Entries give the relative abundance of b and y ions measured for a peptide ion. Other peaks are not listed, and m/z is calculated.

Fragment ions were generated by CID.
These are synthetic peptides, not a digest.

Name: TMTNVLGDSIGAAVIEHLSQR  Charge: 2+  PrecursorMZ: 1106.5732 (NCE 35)
390.210:11 y3+
448.186:2 b4+
503.294:8 y4+
547.254:8 b5+
562.315:2 y10++
590.825:2 y11++
640.353:31 y5+
647.367:2 y12++
660.339:6 b6+
690.883:5 y13++
717.360:3 b7+
748.397:2 y14++
769.395:43 y6+
776.908:8 y15++
832.387:11 b8+
833.450:11 y16++
855.430:1 b17++
882.479:51 y7+
911.972:4 b18++
919.419:6 b9+
940.005:12 y18++
955.488:3 b19++
981.548:34 y8+
990.529:23 y19++
1019.517:5 b20++
1032.503:8 b10+
1052.585:42 y9+
1056.049:5 y20++
1089.525:19 b11+
1123.622:22 y10+
1160.562:5 b12+
1180.643:100 y11+
1231.599:5 b13+
1293.727:20 y12+
1330.667:5 b14+
1380.759:67 y13+
1443.751:5 b15+
1495.786:16 y14+
1552.808:49 y15+
1572.794:3 b16+
1665.892:29 y16+
1709.853:10 b17+
1764.960:3 y17+
1822.937:13 b18+
1909.969:3 b19+

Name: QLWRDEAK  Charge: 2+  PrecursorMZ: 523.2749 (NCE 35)
218.150:56 y2+
347.193:19 y3+
450.222:19 b7++
699.357:38 b5+
804.400:25 y6+
828.400:100 b6+
899.437:25 b7+
917.484:6 y7+

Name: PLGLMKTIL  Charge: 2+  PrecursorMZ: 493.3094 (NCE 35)
211.144:20 b2+
245.186:4 y2+
268.166:8 b3+
320.696:1 b6++
346.234:2 y3+
371.220:15 b7++
381.250:16 b4+
388.241:1 y7++
427.762:34 b8++
444.783:2 y8++
474.329:17 y4+
512.290:25 b5+
605.369:35 y5+
640.385:18 b6+
718.453:5 y6+
741.433:11 b7+
775.475:100 y7+
854.517:28 b8+
888.559:12 y8+

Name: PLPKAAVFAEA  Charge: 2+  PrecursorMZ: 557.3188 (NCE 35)
211.144:15 b2+
219.098:9 y2+
290.135:3 y3+
403.724:1 y8++
412.755:5 b8++
437.203:10 y4+
448.274:12 b9++
452.250:17 y9++
507.329:14 b5+
508.792:10 y10++
512.795:100 b10++
536.271:15 y5+
578.366:6 b6+
607.309:1 y6+
677.434:19 b7+
678.346:6 y7+
806.441:2 y8+
824.503:10 b8+
895.540:28 b9+
903.493:64 y9+

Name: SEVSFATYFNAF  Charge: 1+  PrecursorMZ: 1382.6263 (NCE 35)
621.288:3 b6+
661.298:2 y5+
722.336:3 b7+
762.346:7 y6+
833.383:4 y7+
885.399:10 b8+
980.451:4 y8+
1032.467:13 b9+
1067.483:7 y9+
1146.510:12 b10+
1166.552:4 y10+
1217.547:100 b11+

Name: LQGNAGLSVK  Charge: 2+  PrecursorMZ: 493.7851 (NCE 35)
147.113:2 y1+
242.150:22 b2+
246.181:10 y2+
299.171:2 b3+
333.213:6 y3+
413.214:2 b4+
437.243:17 y9++
446.297:2 y4+
484.251:8 b5+
503.319:8 y5+
574.356:5 y6+
654.357:2 b7+
688.399:5 y7+
741.389:7 b8+
745.420:100 y8+
840.457:4 b9+
873.479:3 y9+

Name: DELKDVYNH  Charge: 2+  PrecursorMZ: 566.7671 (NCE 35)
245.077:41 b2+
270.120:13 y2+
350.679:5 b6++
358.161:10 b3+
388.190:13 y6++
433.183:36 y3+
444.732:100 y7++
486.256:15 b4+
489.232:5 b8++
509.254:41 y8++
532.251:46 y4+
601.283:23 b5+
647.278:90 y5+
700.351:26 b6+
775.373:36 y6+
863.415:13 b7+
888.457:21 y7+
977.457:28 b8+

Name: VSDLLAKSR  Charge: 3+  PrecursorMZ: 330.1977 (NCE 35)
187.108:2 b2+
344.229:3 y6++
401.743:27 y7++
445.259:100 y8++

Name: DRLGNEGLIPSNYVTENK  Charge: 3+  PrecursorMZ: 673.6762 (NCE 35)
261.156:2 y2+
390.198:2 y3+
428.220:11 b8++
484.762:44 b9++
491.246:7 y4+
526.256:100 y9++
533.288:3 b10++
556.284:2 b5+
576.804:2 b11++
582.798:24 y10++
590.314:4 y5+
633.826:3 b12++
639.340:2 y11++
685.326:1 b6+
715.357:6 b13++
742.348:4 b7+
753.378:3 y6+
764.891:7 b14++
789.394:1 y14++
815.415:5 b15++
817.905:1 y15++
855.432:47 b8+
867.421:3 y7+
874.447:2 y16++
879.936:7 b16++
936.958:7 b17++
954.453:2 y8+
968.516:60 b9+
1051.505:94 y9+
1164.589:2 y10+